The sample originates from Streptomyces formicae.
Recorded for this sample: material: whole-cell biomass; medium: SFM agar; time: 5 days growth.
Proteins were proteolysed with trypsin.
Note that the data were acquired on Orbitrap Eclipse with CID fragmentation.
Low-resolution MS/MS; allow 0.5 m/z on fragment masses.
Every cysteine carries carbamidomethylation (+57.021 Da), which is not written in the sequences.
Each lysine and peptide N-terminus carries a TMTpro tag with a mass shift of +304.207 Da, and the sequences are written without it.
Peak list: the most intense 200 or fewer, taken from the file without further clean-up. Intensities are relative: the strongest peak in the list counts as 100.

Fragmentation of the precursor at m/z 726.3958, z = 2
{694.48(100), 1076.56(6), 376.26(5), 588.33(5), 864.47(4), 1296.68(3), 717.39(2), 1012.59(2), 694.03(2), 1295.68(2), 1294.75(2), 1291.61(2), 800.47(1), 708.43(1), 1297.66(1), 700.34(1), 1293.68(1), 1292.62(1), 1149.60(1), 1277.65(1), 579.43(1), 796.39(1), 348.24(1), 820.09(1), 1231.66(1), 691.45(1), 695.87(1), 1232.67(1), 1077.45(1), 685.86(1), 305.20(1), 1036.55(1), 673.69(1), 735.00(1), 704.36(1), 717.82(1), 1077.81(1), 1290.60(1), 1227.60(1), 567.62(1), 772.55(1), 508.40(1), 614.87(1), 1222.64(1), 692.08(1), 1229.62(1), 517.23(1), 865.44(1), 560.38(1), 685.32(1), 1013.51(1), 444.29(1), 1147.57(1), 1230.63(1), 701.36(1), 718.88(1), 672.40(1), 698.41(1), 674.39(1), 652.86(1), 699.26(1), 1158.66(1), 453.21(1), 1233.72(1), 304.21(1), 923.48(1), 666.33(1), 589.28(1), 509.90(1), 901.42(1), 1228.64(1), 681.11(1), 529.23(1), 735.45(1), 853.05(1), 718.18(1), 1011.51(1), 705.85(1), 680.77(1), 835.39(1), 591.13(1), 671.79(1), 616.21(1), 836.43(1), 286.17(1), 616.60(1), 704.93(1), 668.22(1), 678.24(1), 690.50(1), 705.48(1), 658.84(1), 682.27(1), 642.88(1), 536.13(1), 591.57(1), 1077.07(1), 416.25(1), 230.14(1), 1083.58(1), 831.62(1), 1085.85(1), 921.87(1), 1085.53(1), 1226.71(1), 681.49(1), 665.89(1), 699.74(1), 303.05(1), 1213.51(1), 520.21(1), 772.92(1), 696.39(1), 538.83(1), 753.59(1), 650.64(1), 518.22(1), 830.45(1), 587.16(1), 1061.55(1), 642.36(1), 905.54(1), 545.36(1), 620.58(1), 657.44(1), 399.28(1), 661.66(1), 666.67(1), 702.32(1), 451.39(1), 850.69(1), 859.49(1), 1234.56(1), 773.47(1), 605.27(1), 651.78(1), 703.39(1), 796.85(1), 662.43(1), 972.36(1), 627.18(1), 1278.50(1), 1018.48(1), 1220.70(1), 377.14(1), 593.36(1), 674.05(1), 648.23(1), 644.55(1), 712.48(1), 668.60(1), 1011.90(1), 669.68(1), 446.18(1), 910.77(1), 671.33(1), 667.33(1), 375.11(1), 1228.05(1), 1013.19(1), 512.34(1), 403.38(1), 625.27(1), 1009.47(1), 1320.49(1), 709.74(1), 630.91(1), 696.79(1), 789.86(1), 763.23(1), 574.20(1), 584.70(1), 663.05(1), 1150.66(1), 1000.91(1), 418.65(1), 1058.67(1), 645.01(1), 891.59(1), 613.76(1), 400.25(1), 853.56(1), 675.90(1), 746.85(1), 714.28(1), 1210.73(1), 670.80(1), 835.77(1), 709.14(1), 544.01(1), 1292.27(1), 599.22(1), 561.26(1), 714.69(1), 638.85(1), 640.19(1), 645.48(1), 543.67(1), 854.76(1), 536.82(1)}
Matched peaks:
| m/z | ion |
|---|---|
| 1076.56 | y_9 |
| 376.26 | b_1 |
| 588.33 | b_3 |
| 864.47 | y_7 |
| 865.44 | y_7 isotope |
| 589.28 | b_3 isotope |
| 377.14 | b_1 isotope |
Call: APDM[+15.9949]TSLIQR
ID confidence: fairly confident, 90%
Modified residues: oxidation on M4 | Precursor error: -0.3 ppm | Bonds covered: 2 of 9 | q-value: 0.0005